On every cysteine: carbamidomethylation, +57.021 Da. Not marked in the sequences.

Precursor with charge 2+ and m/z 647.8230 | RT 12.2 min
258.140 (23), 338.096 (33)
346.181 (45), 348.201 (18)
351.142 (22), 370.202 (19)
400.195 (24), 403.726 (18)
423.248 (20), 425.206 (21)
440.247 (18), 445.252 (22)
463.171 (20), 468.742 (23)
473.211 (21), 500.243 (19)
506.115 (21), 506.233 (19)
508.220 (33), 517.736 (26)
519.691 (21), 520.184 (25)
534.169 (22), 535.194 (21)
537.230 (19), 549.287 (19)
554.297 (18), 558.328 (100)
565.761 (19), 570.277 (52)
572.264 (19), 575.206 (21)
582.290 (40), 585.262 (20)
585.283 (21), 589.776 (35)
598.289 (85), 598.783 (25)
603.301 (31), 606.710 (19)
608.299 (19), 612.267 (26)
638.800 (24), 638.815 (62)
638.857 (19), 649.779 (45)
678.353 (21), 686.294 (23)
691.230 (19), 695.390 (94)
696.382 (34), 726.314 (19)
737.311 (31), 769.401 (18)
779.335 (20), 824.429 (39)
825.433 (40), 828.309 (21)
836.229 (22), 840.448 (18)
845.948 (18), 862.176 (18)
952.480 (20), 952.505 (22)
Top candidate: VGADQEHLVNGR
Assignment confidence: 99%
Alternatives: none
Formula: C53H87N19O19
Calculated monoisotopic mass: 1293.6426 Da
Error: -8.6 ppm
Intensity explained: 34%
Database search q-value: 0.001
Measured neutral mass: 1293.631 Da
Order taken from the database: G2-D4, N10-R12
Explained peaks: 346.181 (y3), 348.201 (y6++), 445.252 (y4), 558.328 (y5), 589.776 (y11-NH3++), 598.289 (y11++), 638.815 (parent-H2O++), 678.353 (y6-NH3), 695.390 (y6), 737.311 (b7), 824.429 (y7), 825.433 (y7 13C), 952.505 (y8)

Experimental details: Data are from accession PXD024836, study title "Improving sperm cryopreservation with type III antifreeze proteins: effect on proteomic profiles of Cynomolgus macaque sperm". Sample conditions: organism: Macaca fascicularis; material: sperm. Proteins were digested with trypsin. Instrument | timsTOF Pro.